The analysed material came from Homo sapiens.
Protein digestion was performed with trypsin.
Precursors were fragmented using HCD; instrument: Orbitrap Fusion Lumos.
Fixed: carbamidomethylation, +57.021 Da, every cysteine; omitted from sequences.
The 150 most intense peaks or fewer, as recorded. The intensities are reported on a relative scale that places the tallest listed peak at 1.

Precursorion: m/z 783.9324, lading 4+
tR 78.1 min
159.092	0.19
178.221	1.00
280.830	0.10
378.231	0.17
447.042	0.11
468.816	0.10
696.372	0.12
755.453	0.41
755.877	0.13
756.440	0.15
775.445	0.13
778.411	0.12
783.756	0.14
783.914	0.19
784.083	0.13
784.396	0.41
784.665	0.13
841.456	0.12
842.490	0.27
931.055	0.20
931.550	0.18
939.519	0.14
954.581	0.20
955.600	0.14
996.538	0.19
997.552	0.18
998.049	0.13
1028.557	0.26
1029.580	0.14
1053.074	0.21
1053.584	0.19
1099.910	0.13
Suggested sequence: EDPPRPTPRPPPSAALLAGALWSPGLAK(+114.04)R
Reliability: 60%
Also possible: -
Neutral mass: 3131.700 Da
Fragment annotation: 755.453: y_6; 378.231: y_6++; 842.490: y_7; 1028.557: y_8; 996.538: b_20++; 1053.074: b_21++; 775.445: y_14-NH3++; 159.092: imm(W); 1053.584: b_21++ isotope